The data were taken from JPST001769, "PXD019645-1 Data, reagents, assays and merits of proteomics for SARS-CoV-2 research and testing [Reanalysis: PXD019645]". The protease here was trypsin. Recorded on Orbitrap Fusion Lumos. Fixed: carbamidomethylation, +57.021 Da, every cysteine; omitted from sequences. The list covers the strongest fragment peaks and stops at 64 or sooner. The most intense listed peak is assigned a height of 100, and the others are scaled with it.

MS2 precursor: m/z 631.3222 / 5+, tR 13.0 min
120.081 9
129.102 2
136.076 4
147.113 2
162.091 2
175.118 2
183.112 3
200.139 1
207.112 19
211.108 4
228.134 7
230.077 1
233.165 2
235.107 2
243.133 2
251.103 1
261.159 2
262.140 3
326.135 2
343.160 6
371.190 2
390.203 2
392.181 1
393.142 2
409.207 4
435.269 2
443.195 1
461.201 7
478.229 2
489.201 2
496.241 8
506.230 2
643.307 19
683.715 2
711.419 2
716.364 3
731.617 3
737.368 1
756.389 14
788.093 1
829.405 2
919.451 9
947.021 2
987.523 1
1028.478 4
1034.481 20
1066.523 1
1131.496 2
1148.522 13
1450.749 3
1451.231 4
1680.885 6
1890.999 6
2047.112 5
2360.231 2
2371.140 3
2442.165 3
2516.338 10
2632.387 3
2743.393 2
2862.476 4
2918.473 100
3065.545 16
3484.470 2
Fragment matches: 2918.473 = y24+; 207.112 = a2+; 3065.545 = y25+; 2516.338 = y20+; 120.081 = imm F; 1890.999 = y15+; 1680.885 = y13+; 2047.112 = y16+; 1451.231 = y24-NH3++; 136.076 = imm Y; 1450.749 = y24-H2O++; 2442.165 = b21+; 711.419 = y5+; 2743.393 = y22-NH3+; 435.269 = y3+; 261.159 = IF internal; 235.107 = b2+; 175.118 = y1+; 2360.231 = y19+; 233.165 = IF-CO internal; 987.523 = y7+
Ranking:
  SFGTEDRPTDRPIPPRDEVFEYIIFR (prob. 90%)
Modified residues: none
Calculated monoisotopic mass: 3151.5727 Da
Precursor mass error: +0.6 ppm
Explained intensity: 54%
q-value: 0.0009
Residues the ladder does not order: G3-D6, P8-D10, P12-I13, P14-V19, F20-E21, Y22-I23, I24-F25